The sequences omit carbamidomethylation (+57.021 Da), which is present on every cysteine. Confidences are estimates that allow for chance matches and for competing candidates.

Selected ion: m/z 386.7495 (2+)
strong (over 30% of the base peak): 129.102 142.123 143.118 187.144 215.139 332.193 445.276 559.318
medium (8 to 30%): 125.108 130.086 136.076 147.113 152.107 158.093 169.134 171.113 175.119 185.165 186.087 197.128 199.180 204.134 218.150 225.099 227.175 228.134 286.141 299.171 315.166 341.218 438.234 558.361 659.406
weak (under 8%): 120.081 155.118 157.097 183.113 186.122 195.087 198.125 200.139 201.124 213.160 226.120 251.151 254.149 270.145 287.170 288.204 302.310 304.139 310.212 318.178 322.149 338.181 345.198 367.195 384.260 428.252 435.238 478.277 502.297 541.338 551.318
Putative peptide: LTLLNAK (confidence 0.99)
Mods: none
Chemical formula: C35H65N9O10
Calculated mass: 771.4854 Da
Explained intensity: 59%
Backbone bonds with an ion: 6 of 6
Protein match: Mimecan (Ogn, Q62000)
Taxon: Mus musculus
Order not shown by the fragments: none
Interpreted peaks:
| m/z | ion |
|---|---|
| 147.113 | y1 +K |
| 218.150 | y2 +A |
| 332.193 | y3 +N |
| 445.276 | y4 +L |
| 558.361 | y5 +L |
| 659.406 | y6 +T |
| 215.139 | b2 +LT |
| 129.102 | y1-H2O |
| 130.086 | y1-NH3 |
| 200.139 | y2-H2O |
| 201.124 | y2-NH3 |
| 315.166 | y3-NH3 |
| 428.252 | y4-NH3 |
| 541.338 | y5-NH3 |
| 197.128 | b2-H2O |
| 310.212 | b3-H2O |
| 187.144 | a2 |
| 158.093 | internal-NA-CO |
| 186.087 | internal-NA |
| 199.180 | internal-LL-CO |
| 227.175 | internal-LL |
| 228.134 | internal-LN |
| 299.171 | internal-LNA |
| 341.218 | internal-LLN |

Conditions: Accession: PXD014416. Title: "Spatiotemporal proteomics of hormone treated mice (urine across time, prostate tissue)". Taxonomy: Mus musculus. Experimental condition: material: prostate; treatment: untreated; time: 8 weeks. The protease here was trypsin. Instrument and fragmentation method: Q Exactive, HCD.